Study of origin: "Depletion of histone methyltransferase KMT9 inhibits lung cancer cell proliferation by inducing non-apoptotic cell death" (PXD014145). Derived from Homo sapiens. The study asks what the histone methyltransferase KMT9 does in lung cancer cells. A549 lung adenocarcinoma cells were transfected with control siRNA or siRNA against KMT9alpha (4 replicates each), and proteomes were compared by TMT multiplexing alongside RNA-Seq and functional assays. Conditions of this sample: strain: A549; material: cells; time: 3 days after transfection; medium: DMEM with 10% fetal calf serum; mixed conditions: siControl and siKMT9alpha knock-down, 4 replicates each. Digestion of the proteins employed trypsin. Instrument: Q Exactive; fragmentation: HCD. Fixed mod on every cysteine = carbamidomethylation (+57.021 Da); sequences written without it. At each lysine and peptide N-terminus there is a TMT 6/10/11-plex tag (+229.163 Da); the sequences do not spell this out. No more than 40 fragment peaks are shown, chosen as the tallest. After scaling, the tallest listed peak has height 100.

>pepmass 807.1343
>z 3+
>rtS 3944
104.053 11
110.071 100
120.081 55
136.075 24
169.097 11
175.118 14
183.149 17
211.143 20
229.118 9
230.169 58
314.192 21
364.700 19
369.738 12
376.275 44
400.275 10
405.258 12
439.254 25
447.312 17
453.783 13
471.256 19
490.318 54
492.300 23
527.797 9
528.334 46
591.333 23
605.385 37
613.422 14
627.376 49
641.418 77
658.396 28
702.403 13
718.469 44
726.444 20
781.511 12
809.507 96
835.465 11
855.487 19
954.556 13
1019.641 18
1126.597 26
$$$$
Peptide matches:
1. GLQLPAPLLDSMVEVHNK	almost certain, 99%
Modifications: only the fixed ones | Formula: C103[13C]8H185N25[15N]2O30S | Theoretical neutral mass: 2418.3710 Da | Mass error: +4.1 ppm | Bonds covered: 11 of 17 | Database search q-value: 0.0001 | Stretches of unproven order: G1-L2, P5-A6, P7-L8, L9-M12
Assigned peaks:
110.071: immonium H
809.507: b6
641.418: b4
230.169: intact tag
490.318: y2
627.376: y3
528.334: b3
376.275: y1
439.254: internal PLLD
314.192: y3++
211.143: internal LP
726.444: y4
855.487: y5
1019.641: b8
183.149: internal LP-CO
613.422: a4
954.556: y6
781.511: a6
169.097: internal PA
104.053: immonium M
400.275: b2
229.118: internal LD
Further peaks fit a co-eluting peptide: YVIIPTTFEPGHTGEFLLR/3 at m/z 807.11, with y1 175.118, b2 492.300, b3 605.385, b4 718.469, y7 835.465, y10 1126.597